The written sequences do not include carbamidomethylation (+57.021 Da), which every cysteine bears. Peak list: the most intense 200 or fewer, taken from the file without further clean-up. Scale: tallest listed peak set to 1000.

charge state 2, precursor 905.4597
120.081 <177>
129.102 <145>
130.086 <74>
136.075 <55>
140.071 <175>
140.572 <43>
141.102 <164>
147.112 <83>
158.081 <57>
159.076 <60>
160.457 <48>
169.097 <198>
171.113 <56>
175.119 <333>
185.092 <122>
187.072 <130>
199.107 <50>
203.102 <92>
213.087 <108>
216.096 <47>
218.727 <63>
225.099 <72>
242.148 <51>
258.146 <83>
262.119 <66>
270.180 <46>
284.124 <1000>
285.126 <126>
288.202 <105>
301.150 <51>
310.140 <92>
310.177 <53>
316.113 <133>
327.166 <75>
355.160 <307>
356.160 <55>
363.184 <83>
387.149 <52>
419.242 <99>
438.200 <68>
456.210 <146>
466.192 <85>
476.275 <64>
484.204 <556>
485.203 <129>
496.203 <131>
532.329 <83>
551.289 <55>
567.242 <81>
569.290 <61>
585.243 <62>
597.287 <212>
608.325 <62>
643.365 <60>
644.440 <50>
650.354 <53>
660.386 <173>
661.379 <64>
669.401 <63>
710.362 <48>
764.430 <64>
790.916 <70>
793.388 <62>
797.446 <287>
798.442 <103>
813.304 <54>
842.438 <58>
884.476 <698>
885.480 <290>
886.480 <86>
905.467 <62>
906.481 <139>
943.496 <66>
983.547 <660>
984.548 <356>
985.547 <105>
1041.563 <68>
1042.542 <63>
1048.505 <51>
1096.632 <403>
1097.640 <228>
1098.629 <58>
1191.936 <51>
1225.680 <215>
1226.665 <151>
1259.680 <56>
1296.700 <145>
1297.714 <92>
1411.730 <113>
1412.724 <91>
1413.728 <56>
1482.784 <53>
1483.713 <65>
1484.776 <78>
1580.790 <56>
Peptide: ETPADAEIVSHQLMLR (99%)
Precursor error: -2.3 ppm
Share of listed intensity explained: 63%
Cleavages seen: 13 of 15
Residues the ladder does not order: E1-P3
Fragment matches:
ion	m/z
y1	175.119
a2	203.102
b2-H2O	213.087
internal PAD	284.124
internal PAD M+1	285.126
y2	288.202
b3-H2O	310.140
internal DAE	316.113
internal PADA	355.160
internal PADA M+1	356.160
internal ADAE	387.149
y3	419.242
internal PADAE	484.204
internal PADAE M+1	485.203
b5-H2O	496.203
y4	532.329
b6-H2O	567.242
b6	585.243
internal PADAEI	597.287
y5-NH3	643.365
y5	660.386
y6	797.446
y7	884.476
y7 M+1	885.480
y7 M+2	886.480
precursor++	905.467
y8	983.547
y8 M+1	984.548
y8 M+2	985.547
y9	1096.632
y9 M+1	1097.640
y10	1225.680
y11	1296.700
y12	1411.730
y12 M+1	1412.724
y12 M+2	1413.728
y13	1482.784

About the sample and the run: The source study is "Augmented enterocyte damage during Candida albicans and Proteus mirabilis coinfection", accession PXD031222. Species listed for the study: Candida albicans and Proteus mirabilis HI4320. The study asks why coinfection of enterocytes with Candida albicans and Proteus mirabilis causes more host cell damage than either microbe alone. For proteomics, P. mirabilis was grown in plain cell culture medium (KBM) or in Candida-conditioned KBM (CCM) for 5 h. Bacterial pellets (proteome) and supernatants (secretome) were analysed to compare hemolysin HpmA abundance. Digestion: trypsin. Instrument of acquisition: Q Exactive HF.